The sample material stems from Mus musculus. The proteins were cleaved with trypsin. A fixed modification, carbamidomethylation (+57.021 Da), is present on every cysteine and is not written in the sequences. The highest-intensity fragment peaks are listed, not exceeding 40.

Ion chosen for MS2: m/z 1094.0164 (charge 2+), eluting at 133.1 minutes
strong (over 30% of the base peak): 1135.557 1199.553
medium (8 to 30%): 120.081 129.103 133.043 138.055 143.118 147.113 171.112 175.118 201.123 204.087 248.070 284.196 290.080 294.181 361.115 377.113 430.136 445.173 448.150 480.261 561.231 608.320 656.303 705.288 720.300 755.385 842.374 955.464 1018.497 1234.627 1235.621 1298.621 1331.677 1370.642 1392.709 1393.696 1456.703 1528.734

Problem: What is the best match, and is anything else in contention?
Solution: GILSCEASAVPM[+15.9949]AEFQWFK
ID confidence: 0.99

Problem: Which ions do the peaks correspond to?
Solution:
120.081 F immonium
129.103 y1-H2O
133.043 C(cam) immonium
143.118 a2
147.113 y1
171.112 b2
284.196 b3
294.181 y2
361.115 internal-CEA
377.113 internal-SCE
445.173 internal-PM[+15.9949]AE
448.150 internal-SCEA
480.261 y3
608.320 y4
720.300 internal-PM[+15.9949]AEFQ
755.385 y5
955.464 y7
1135.557 y9-CH4SO
1199.553 y9
1234.627 y10-CH4SO
1235.621 y10-CH4SO M+1
1298.621 y10
1456.703 y12

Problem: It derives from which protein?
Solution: Opioid binding protein/cell adhesion molecule-like (Opcml, G5E8G3), residues 240 to 258.

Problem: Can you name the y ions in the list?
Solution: y1, y2, y3, y4, y5, y7, y9, y10 and y12.

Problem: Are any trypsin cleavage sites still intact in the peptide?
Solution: None were missed.